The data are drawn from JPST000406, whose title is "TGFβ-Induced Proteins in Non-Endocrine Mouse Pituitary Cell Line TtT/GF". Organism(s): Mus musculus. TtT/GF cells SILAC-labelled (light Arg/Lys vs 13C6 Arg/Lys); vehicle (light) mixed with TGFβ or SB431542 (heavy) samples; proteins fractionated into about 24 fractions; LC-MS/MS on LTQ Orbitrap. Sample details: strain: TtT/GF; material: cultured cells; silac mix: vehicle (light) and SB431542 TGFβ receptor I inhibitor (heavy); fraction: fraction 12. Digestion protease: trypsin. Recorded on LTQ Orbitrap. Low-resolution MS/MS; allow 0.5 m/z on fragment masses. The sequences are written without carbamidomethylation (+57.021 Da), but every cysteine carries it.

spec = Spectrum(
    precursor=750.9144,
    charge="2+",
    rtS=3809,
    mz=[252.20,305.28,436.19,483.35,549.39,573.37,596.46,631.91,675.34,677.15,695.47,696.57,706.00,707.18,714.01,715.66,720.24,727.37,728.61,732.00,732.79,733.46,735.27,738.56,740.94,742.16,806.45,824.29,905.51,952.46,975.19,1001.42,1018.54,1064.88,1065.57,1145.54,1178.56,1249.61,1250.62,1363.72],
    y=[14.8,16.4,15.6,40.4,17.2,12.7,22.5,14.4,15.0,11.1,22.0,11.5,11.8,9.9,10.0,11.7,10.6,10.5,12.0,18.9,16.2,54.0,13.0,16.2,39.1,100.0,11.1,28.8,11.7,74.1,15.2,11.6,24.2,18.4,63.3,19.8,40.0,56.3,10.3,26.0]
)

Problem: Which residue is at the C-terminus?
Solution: Arginine, written R.

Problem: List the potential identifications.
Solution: HNALIQEVISQSR(+6) [0.99]

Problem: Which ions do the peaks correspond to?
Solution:
b2+: 252.20
b3-H2O+: 305.28
b4+: 436.19
y4+: 483.35
b5+: 549.39
y5+: 596.46
b6+: 677.15
y6+: 695.47
y6+ 13C: 696.57
prec-H2O++: 742.16
b7+: 806.45
y7+: 824.29
b8+: 905.51
y8+: 952.46
b9-NH3+: 1001.42
b9+: 1018.54
y9+: 1065.57
y10+: 1178.56
y11+: 1249.61
y11+ 13C: 1250.62
y12+: 1363.72

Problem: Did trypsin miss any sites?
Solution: Count: 0.

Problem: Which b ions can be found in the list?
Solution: b2, b4, b5, b6, b7, b8 and b9.

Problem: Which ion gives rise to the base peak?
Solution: mz=742.16; ion=prec-H2O++; description=the whole peptide after loss of water